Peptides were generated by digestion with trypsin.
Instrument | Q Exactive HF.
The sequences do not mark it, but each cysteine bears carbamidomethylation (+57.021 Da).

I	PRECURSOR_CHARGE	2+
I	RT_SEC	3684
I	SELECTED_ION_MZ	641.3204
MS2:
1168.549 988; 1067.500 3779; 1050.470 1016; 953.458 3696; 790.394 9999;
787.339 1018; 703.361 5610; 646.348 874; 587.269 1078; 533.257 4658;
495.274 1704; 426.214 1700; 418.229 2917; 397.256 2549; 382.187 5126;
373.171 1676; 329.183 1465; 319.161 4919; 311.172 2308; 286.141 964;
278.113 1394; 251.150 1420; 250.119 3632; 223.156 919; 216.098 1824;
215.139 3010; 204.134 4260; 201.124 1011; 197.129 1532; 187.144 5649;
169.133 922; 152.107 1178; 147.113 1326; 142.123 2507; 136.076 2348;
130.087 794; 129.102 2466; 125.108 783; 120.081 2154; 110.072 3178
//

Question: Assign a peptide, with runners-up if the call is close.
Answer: LTNYSGIDVDGK [99%]

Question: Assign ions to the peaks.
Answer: 129.102: y1-H2O, 130.087: y1-NH3, 136.076: immonium Y, 147.113: y1, 187.144: a2, 197.129: b2-H2O, 204.134: y2, 215.139: b2, 216.098: internal TN, 250.119: internal NY-CO, 278.113: internal NY, 286.141: internal GID, 311.172: b3-H2O, 319.161: y3, 329.183: b3, 373.171: internal SGID, 418.229: y4, 533.257: y5, 703.361: y7, 790.394: y8, 953.458: y9, 1050.470: y10-NH3, 1067.500: y10, 1168.549: y11

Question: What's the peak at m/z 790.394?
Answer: Identity of m/z 790.394: y8 - the last 8 residues (SGIDVDGK), charge 1+.

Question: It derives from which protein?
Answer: Tol-Pal system beta propeller repeat protein TolB (tolB, A0AAI8MJC0), residues 268 to 279.

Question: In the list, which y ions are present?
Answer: y1, y2, y3, y4, y5, y7, y8, y9, y10 and y11.

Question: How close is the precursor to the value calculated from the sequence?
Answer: The calculated m/z equals 641.3197; accordingly, the error equals +1.1 ppm.